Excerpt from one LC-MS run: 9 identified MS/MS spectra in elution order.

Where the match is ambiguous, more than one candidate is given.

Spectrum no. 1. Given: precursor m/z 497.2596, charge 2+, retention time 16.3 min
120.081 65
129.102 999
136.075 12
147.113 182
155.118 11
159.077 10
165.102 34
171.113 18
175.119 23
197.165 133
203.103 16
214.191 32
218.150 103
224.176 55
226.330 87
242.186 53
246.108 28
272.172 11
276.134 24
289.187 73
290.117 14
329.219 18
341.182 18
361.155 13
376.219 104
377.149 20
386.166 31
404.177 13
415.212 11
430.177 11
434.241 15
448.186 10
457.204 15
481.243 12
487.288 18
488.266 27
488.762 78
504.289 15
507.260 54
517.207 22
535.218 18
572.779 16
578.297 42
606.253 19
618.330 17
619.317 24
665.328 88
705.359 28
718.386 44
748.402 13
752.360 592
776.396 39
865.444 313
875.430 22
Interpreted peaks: 120.081 [Imm-F], 175.119 [y1], 276.134 [b2], 415.212 [y7-NH3^2+], 504.289 [y4], 618.330 [b5], 619.317 [y5], 705.359 [b6], 718.386 [y6]
Interpretation: FQVDKSNR
Confidence in the match: fairly confident, 90%
Precursor neutral mass: 992.505 Da | Order not fixed by the main ion series: F1-Q2

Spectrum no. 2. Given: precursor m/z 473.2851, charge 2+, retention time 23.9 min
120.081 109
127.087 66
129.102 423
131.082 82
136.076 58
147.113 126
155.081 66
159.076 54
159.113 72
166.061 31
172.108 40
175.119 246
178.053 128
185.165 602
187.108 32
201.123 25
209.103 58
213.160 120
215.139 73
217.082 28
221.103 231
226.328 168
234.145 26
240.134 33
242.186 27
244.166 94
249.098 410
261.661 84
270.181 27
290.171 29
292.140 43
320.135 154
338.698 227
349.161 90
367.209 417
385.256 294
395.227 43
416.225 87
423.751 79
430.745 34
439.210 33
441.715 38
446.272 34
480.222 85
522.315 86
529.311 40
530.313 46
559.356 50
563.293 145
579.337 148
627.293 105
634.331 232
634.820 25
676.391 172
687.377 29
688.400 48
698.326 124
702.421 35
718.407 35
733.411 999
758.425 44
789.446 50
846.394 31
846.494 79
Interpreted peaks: 127.087 [GP-CO internal], 155.081 [GP internal], 175.119 [y1], 185.165 [a2], 213.160 [b2], 242.186 [a3], 261.661 [y4^2+], 270.181 [b3], 290.171 [y5^2+], 292.140 [PGH internal], 338.698 [y6^2+], 349.161 [GPGH internal], 367.209 [y7^2+], 385.256 [y3], 423.751 [y8^2+], 522.315 [y4], 579.337 [y5], 676.391 [y6], 733.411 [y7], 846.494 [y8]
Interpretation: VIGPGHPIR
Confidence in the match: confident, 99%
Species: Rattus norvegicus | Precursor neutral mass: 944.556 Da | Order not fixed by the main ion series: P7-I8

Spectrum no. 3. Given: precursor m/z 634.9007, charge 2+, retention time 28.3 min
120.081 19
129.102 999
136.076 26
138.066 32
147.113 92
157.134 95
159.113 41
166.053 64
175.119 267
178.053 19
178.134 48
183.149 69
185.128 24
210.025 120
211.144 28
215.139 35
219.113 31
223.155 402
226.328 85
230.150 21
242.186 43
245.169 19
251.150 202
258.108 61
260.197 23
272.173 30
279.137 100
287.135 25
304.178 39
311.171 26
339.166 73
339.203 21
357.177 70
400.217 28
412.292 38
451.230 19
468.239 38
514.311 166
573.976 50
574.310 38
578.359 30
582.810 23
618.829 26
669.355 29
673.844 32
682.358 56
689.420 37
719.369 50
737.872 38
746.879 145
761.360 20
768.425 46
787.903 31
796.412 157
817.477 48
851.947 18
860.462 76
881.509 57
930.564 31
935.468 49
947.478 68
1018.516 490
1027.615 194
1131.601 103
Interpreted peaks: 129.102 [y1-H2O], 147.113 [y1], 242.186 [b2], 260.197 [y2], 514.311 [y9^2+], 578.359 [y10^2+], 689.420 [y6], 817.477 [y7], 930.564 [y8], 1027.615 [y9]
Interpretation: IKPLQSKDVLK
Confidence in the match: fairly confident, 90%
Species: Rattus norvegicus | Precursor neutral mass: 1267.787 Da | Order not fixed by the main ion series: S6-V9
Probably co-isolated: HIAEVSQEVTR (2+), giving 175.119 [y1], 251.150 [b2], 451.230 [b4], 719.369 [y6], 947.478 [y8], 1018.516 [y9], 1131.601 [y10]

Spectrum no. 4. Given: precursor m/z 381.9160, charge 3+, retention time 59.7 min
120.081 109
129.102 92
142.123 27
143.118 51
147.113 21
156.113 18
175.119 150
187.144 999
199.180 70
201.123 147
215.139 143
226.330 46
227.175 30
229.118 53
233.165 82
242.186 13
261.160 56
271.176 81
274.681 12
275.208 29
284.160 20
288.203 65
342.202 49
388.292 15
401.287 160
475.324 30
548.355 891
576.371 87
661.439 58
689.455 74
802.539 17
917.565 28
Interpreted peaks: 129.102 [y1-H2O], 147.113 [y1], 199.180 [a2], 227.175 [b2], 275.208 [y2], 342.202 [b3], 388.292 [y3], 475.324 [y4], 576.371 [y5], 689.455 [y6], 802.539 [y7], 917.565 [y8]
Interpretation: ILDIITSLKK
Confidence in the match: fairly confident, 90%
Precursor neutral mass: 1142.726 Da | Order not fixed by the main ion series: none

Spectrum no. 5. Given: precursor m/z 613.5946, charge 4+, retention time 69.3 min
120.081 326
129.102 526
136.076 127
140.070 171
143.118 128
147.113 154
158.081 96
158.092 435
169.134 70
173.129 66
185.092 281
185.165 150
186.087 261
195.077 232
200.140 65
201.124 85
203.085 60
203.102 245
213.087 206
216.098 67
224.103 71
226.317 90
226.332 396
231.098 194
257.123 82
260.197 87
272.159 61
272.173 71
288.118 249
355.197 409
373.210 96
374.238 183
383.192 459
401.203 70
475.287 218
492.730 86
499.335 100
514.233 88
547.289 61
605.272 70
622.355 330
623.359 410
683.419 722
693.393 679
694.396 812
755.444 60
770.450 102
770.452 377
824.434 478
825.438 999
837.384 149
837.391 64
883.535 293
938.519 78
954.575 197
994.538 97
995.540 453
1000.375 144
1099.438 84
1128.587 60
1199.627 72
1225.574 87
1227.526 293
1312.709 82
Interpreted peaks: 129.102 [y1-H2O], 147.113 [y1], 158.092 [a2], 186.087 [b2], 257.123 [b3], 499.335 [y4], 683.419 [y6], 755.444 [y15^2+], 770.452 [y7], 883.535 [y8], 954.575 [y9]
Interpretation: NAATVDELKASIGNIALSPSPVRK
Confidence in the match: fairly confident, 90%
Species: Rattus norvegicus | Precursor neutral mass: 2450.349 Da | Order not fixed by the main ion series: N1-A2, T4-K9, A10-I15, P19-S20, P21-R23
Probably co-isolated: ETGLMAFTNLK (2+), giving 231.098 [b2], 260.197 [y2], 288.118 [b3], 374.238 [y3], 401.203 [b4], 475.287 [y4], 622.355 [y5], 693.393 [y6], 824.434 [y7], 994.538 [y9]

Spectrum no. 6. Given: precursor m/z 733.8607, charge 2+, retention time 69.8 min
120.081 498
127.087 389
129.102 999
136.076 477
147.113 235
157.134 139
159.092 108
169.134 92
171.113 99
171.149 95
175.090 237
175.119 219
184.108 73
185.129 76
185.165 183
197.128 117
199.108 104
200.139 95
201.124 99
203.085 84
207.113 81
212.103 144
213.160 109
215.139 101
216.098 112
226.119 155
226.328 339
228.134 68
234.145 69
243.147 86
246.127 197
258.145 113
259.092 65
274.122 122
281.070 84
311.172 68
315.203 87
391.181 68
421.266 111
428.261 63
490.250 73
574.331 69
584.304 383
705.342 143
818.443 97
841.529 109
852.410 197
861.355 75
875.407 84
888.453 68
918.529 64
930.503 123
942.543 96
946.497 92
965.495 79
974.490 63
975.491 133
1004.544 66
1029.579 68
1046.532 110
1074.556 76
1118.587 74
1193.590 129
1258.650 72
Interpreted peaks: 120.081 [Imm-F], 175.119 [y1], 246.127 [a2], 274.122 [b2], 888.453 [y8], 975.491 [y9], 1046.532 [y10], 1193.590 [y11]
Interpretation: C(+57.02)LFASGSPFEPVR
Confidence in the match: fairly confident, 90%
Species: Rattus norvegicus | Precursor neutral mass: 1465.707 Da | Order not fixed by the main ion series: C1-L2, G6-V12
Probably co-isolated: HDKYMADMNELFSQVDEK (3+), giving 147.113 [y1], 391.181 [y3], 490.250 [y4], 705.342 [y6], 852.410 [y7], 861.355 [b7], 965.495 [y8]

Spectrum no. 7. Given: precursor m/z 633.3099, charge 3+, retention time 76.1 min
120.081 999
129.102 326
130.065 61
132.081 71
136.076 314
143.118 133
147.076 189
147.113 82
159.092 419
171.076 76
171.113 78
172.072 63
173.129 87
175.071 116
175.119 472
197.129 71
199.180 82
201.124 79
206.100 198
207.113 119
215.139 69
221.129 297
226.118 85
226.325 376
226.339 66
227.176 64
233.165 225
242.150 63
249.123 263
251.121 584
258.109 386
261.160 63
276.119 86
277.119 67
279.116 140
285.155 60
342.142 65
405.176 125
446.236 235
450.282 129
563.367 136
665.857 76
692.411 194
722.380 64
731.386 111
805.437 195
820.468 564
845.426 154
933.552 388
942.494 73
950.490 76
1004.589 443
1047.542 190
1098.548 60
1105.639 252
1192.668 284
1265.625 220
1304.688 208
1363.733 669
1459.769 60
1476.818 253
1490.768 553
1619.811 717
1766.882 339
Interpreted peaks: 120.081 [Imm-F], 159.092 [Imm-W], 175.119 [y1], 251.121 [a2], 279.116 [b2], 950.490 [y7], 1047.542 [y8], 1304.688 [y10], 1490.768 [y11], 1619.811 [y12], 1766.882 [y13]
Interpretation: MFEWTRPQQLVC(+57.02)FR
Confidence in the match: confident, 99%
Species: Rattus norvegicus | Precursor neutral mass: 1896.908 Da | Order not fixed by the main ion series: T5-R6, Q8-F13

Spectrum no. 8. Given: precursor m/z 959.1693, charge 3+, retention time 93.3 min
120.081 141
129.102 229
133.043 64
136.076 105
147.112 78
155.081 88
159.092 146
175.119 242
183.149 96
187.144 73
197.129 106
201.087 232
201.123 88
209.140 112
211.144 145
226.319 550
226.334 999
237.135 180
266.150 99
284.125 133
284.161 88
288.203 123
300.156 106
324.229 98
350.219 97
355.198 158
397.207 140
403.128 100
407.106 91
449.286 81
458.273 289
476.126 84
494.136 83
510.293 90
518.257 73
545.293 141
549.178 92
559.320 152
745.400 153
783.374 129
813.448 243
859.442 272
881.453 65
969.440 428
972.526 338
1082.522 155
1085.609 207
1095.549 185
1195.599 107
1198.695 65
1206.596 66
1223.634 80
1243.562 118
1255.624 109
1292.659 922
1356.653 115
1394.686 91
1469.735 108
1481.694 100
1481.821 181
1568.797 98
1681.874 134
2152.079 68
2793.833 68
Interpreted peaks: 159.092 [Imm-W], 175.119 [y1], 201.087 [b2], 266.150 [VPS-H2O internal], 284.125 [PGE internal], 284.161 [VPS internal], 300.156 [b3], 355.198 [AVPS internal], 397.207 [b4], 458.273 [y4], 510.293 [PGELI internal], 559.320 [y5], 745.400 [y6], 859.442 [y7], 972.526 [y8], 1085.609 [y9], 1198.695 [y10], 1394.686 [b17], 1481.821 [y13]
Interpretation: EAVPSVAPSGLSGGGGAPGELIINWTPVSR
Confidence in the match: fairly confident, 90%
Species: Rattus norvegicus | Precursor neutral mass: 2874.486 Da | Order not fixed by the main ion series: E1-A2, S5-A17, P18-E20, P27-S29

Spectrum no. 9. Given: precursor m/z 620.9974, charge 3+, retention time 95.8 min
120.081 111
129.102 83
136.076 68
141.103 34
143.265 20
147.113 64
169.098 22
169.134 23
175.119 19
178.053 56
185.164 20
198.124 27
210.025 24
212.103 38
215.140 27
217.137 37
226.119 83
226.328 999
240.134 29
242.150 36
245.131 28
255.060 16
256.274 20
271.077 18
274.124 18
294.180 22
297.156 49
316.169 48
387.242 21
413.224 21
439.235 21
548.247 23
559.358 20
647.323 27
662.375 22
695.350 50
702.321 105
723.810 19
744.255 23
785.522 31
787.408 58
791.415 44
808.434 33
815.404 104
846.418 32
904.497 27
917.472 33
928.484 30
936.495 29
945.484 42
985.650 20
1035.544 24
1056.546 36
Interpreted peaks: 129.102 [y1-H2O], 147.113 [y1], 217.137 [a2], 245.131 [b2], 316.169 [b3], 662.375 [y6], 791.415 [y7], 808.434 [b8-H2O], 904.497 [y8], 1035.544 [y9]
Interpretation: LMAVPNLSMLETIDSVK
Confidence in the match: fairly confident, 90%
Species: Rattus norvegicus | Precursor neutral mass: 1859.970 Da | Order not fixed by the main ion series: L1-M2, V4-S8, T12-V16
Probably co-isolated: DRFEPGILQLSQWFK (3+), giving 294.180 [y2], 548.247 [b4], 695.350 [y5], 702.321 [b6], 815.404 [b7], 928.484 [b8], 936.495 [y7], 1056.546 [b9]

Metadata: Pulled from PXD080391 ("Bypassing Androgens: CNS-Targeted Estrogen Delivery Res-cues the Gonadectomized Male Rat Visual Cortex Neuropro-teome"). The sample derives from Rattus norvegicus. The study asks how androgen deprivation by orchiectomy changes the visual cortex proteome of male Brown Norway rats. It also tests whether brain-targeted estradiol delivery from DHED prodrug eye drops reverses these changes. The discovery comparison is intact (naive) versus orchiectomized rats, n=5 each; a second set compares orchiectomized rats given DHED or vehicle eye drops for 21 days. Sample details: strain: Brown Norway; material: visual cortex; treatment: orchiectomy. Proteins were digested with trypsin. Analysis was carried out on Orbitrap Exploris 480.